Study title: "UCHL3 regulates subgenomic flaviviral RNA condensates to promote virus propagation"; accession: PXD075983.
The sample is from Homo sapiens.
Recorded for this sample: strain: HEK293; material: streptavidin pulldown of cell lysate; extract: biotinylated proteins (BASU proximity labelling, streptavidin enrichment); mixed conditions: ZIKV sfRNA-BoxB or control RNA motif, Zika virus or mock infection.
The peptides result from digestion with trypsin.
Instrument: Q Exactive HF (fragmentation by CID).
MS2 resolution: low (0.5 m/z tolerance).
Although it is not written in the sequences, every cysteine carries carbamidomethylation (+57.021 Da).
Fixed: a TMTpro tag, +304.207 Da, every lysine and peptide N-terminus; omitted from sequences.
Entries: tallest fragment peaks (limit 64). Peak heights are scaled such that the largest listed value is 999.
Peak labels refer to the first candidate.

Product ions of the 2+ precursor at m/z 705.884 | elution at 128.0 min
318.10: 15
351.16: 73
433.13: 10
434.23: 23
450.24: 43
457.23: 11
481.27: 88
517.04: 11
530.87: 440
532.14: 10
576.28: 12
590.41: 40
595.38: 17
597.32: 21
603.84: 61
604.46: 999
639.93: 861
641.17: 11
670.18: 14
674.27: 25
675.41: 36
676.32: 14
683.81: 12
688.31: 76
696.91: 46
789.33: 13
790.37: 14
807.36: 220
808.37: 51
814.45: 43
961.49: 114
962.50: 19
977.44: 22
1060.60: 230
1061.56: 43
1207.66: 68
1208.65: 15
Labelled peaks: 351.16 -> y3, 450.24 -> y4, 597.32 -> y5, 807.36 -> y7, 977.44 -> y9, 434.23 -> b1, 604.46 -> b3, 814.45 -> b5, 961.49 -> b6, 1060.60 -> b7, 1207.66 -> b8, 696.91 -> precursor-H2O++, 808.37 -> y7 iso1, 962.50 -> b6 iso1, 1061.56 -> b7 iso1, 1208.65 -> b8 iso1
Top candidate: EGLPLM(ox)VFAN (prob. 0.99)
Modified residues: oxidation on M6
Chemical formula: C58[13C]7H104N12[15N]2O18S
Share of listed intensity explained: 53%
Bonds covered: 6 of 9
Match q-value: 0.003
Protein's organism: Homo sapiens
Peptide ends: one end was not made by the enzyme
Residues the ladder does not order: G2-L3, P4-L5, A9-N10